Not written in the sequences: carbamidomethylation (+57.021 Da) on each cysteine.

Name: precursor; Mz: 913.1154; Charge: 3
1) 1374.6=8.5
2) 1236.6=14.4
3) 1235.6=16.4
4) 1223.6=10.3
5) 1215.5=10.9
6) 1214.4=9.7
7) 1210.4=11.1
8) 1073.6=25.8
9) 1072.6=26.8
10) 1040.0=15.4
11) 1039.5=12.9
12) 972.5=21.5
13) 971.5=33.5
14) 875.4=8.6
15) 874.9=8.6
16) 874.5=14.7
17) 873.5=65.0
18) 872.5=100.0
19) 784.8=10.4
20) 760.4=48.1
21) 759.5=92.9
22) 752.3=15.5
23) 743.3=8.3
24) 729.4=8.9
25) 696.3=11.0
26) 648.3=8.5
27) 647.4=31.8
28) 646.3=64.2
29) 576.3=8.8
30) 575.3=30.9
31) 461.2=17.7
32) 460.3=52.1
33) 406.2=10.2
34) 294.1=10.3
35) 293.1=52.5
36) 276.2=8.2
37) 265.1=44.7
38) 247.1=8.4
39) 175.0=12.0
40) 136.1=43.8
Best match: YELEDTVEHNSGQYTVLLADAITR
Confidence in the match: confident, 99%
Calculated monoisotopic mass: 2736.3243 Da
Precursor mass error: +0.0 ppm
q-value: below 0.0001
Protein: Substrate-binding region of ABC-type glycine betaine transport system (Tery_1458, Q115S6)
Location: 179-202
Organism: Trichodesmium erythraeum
Assignments:
y1	175.0
y2	276.2
y4	460.3
y5	575.3
y6	646.3
y7	759.5
y8	872.5
y9	971.5
y10	1072.6
y11	1235.6
y22^2+	1223.6
b2	293.1
b3	406.2
b12	1374.6
b13^2+	752.3
b15-H2O^2+	874.9
a2	265.1
Y immonium	136.1
y4 isotope	461.2
y5 isotope	576.3
y6 isotope	647.4
y7 isotope	760.4
y8 isotope	873.5
y9 isotope	972.5
y11 isotope	1236.6

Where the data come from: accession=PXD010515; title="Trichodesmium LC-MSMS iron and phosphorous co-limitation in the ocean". The sample is from Trichodesmium erythraeum IMS101. Sample details: strain: IMS101. The protease used was trypsin. Instrument | Orbitrap Fusion. Fragment tolerance: 0.5 m/z.